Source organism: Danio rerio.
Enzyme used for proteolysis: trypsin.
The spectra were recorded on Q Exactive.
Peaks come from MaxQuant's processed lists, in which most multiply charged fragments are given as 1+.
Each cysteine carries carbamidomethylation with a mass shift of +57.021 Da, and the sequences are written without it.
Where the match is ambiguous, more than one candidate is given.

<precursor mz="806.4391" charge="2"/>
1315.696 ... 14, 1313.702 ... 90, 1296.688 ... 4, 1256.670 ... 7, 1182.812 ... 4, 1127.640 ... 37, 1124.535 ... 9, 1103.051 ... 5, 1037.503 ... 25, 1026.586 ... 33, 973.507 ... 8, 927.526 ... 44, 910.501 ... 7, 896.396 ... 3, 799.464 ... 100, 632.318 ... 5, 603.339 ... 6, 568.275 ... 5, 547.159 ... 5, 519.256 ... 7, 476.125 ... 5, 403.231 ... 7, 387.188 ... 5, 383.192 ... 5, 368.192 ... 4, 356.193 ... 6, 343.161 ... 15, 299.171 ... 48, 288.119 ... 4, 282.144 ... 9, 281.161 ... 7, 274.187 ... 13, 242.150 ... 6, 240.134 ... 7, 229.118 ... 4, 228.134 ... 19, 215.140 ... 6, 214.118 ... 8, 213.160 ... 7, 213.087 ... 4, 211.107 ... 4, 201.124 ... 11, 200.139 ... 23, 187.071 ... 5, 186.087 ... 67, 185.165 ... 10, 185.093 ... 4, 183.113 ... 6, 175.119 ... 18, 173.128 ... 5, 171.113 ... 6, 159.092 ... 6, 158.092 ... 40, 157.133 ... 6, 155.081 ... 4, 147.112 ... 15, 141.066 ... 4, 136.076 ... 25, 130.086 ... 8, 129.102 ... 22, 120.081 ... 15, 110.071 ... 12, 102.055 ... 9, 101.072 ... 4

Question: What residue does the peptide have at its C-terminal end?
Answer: Arginine, i.e. R.

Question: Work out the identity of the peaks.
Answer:
mz,ion
175.119,y1 +R
274.187,y2 +V
403.231,y3 +E
603.339,y5 +SL
799.464,y7 +PV
927.526,y8 +Q
1026.586,y9 +V
1127.640,y10 +T
1256.670,y11 +E
1313.702,y12 +G
186.087,b2 +NA
299.171,b3 +I
356.193,b4 +G
910.501,y8-NH3
1296.688,y12-NH3
281.161,b3-H2O
282.144,b3-NH3
568.275,b6-H2O
158.092,a2
171.113,internal-IG
173.128,internal-TV-CO
183.113,internal-TV-H2O
187.071,internal-GE
200.139,internal-VQ-CO
201.124,internal-TV
211.107,internal-EV-H2O
228.134,internal-VQ
229.118,internal-EV
242.150,internal-AIG
288.119,internal-GET
387.188,internal-GETV
101.072,immonium Q
102.055,immonium E

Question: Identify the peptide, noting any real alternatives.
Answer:
- NAIGETVQPVSLEVR (confident)

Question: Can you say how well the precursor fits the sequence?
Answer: The calculated value is m/z 806.4387, and the resulting error is +0.5 ppm.

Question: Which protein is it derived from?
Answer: Neural cell adhesion molecule 1b isoform X1 (ncam1b, A0A8M3B0V3), residues 401 to 415.

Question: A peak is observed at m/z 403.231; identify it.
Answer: The ion at m/z 403.231 is y3, corresponding to the last 3 residues (EVR), charge 1+.

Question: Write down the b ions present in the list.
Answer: b2, b3 and b4.